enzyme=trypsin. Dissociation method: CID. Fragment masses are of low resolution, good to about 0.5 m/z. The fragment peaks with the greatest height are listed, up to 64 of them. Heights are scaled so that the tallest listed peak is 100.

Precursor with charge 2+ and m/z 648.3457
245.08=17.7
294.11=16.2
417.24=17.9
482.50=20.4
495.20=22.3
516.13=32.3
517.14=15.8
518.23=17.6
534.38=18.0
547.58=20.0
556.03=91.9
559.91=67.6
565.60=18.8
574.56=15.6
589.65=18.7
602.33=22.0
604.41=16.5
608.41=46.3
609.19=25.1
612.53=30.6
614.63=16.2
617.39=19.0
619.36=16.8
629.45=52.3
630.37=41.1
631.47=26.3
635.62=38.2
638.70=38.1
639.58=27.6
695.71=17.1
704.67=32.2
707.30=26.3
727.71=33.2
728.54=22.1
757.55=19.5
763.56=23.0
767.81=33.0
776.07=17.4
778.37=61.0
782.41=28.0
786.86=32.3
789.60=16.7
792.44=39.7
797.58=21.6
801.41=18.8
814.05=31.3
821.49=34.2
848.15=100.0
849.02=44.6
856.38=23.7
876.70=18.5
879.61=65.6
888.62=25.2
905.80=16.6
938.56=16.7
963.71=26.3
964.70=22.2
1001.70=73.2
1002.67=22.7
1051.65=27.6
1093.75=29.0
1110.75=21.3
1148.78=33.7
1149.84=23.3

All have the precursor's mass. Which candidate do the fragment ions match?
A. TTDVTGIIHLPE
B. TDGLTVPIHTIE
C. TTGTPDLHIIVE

Option A, TTDVTGIIHLPE. Tally of matched b and y ions: 14 for A, 5 for B and 4 for C.

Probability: 99%
Peak labels:
ion	m/z
y8	879.61
y7	778.37
y5	608.41
b11	1148.78
y10	1093.75
b10	1051.65
b11+i	1149.84
y4	495.20
y10^2	547.58
b8	801.41
b4	417.24
y2	245.08
b5	518.23
b9	938.56